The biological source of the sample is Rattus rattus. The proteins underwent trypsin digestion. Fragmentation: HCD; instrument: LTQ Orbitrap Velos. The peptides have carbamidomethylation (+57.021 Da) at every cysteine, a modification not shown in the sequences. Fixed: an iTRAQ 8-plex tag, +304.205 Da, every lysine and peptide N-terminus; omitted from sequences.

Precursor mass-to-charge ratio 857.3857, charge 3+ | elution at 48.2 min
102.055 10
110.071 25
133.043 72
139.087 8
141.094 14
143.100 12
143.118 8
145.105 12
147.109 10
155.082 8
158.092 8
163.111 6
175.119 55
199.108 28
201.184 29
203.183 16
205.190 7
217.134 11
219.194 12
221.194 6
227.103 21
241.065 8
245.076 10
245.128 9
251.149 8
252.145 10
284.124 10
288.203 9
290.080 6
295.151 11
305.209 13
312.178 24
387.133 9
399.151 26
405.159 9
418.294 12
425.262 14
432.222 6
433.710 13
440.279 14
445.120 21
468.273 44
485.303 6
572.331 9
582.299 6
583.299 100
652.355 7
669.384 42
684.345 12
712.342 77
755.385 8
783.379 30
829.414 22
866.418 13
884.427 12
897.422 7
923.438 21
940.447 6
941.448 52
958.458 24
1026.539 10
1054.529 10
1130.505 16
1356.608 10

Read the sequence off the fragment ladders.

The precursor is at m/z 857.3857, its charge is 3+, and its neutral mass is 2569.135 Da.

y ions, from the C-terminus, starting at water plus a proton (19.018):
y1 175.119: +156.101 = R
y2 312.178: +137.059 = H
y3 425.262: +113.084 = L/I
y4 572.331: +147.069 = F
y5 669.384: +97.053 = P
y6 829.414: +160.030 = C(+57.02)
y7 958.458: +129.044 = E
y9 1130.505: +172.047 = a gap consistent with D + G
y11 1356.608: +226.103 = a gap consistent with E + P
Delta (MH+ - last y): 1213.53 = an unresolved gap

Starting from a proton (1.007), the b series reads from the N-terminus:
b1 468.273: +467.266 = Y with the terminal +304.21
b2 583.299: +115.026 = D
b3 712.342: +129.043 = E
b4 783.379: +71.037 = A
b5 884.427: +101.048 = T
b6 941.448: +57.021 = G
b7 1054.529: +113.081 = L/I

The complement of y 1356.608 lies 160.01 from b 1054.529: C(+57.02)

Partial sequence: YDEATGLC[226.103 Da][172.047 Da]ECPFLHR. Any L could be I.

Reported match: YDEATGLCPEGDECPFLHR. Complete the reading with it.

226.103 Da is PE, whose residues add up to 226.095.
172.047 Da is GD, whose residues add up to 172.048.
Whole peptide: calculated 2569.152 Da, measured 2569.135.

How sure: 0.99
Peak labels: [(175.12, "y1"), (312.18, "y2"), (425.26, "y3"), (572.33, "y4"), (669.38, "y5"), (829.41, "y6"), (958.46, "y7"), (1130.51, "y9"), (1356.61, "y11"), (468.27, "b1"), (583.30, "b2"), (712.34, "b3"), (783.38, "b4"), (884.43, "b5"), (941.45, "b6"), (1054.53, "b7"), (158.09, "y1-NH3"), (295.15, "y2-NH3"), (652.36, "y5-NH3"), (940.45, "y7-H2O"), (866.42, "b5-H2O"), (923.44, "b6-H2O"), (440.28, "a1"), (684.35, "a3"), (755.39, "a4"), (1026.54, "a7"), (199.11, "int. PE-CO"), (217.13, "int. PF-CO"), (227.10, "int. PE"), (245.08, "int. DE"), (245.13, "int. PF"), (251.15, "int. LH"), (284.12, "int. PEG"), (290.08, "int. EC"), (387.13, "int. CPE"), (399.15, "int. PEGD"), (405.16, "int. CPF"), (102.06, "imm(E)"), (110.07, "imm(H)"), (133.04, "imm(C(cam))"), (305.21, "cleaved tag")]